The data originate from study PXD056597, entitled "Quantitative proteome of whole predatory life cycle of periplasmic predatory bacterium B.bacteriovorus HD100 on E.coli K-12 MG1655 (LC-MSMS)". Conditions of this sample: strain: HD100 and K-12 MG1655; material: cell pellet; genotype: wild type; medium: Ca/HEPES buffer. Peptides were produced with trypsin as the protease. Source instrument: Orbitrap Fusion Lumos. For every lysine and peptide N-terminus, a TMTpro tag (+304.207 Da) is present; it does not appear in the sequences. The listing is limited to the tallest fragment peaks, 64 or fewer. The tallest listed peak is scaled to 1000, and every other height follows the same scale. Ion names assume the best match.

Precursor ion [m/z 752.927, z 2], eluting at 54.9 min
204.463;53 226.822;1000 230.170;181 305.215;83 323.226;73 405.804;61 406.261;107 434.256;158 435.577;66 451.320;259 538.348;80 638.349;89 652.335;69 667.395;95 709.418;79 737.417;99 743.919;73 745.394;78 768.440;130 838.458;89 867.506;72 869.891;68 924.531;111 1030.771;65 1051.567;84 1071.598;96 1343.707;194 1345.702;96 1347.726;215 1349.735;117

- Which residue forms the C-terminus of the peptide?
  K, lysine.

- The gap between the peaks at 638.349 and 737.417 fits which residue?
  Subtraction gives 99.068, which matches the residue mass of valine (V) (99.068).

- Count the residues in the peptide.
  Peptide length = 8 residues.

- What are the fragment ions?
  451.320 = y1 +K, 538.348 = y2 +S, 667.395 = y3 +E, 768.440 = y4 +T, 867.506 = y5 +V, 924.531 = y6 +G, 1071.598 = y7 +F, 434.256 = b1 +E, 638.349 = b3 +FG, 737.417 = b4 +V, 838.458 = b5 +T, 406.261 = a1, 709.418 = a4, 743.919 = precursor-H2O 2+, 305.215 = whole tag

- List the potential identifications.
  EFGVTESK (0.99)

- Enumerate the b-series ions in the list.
  b1, b3, b4 and b5.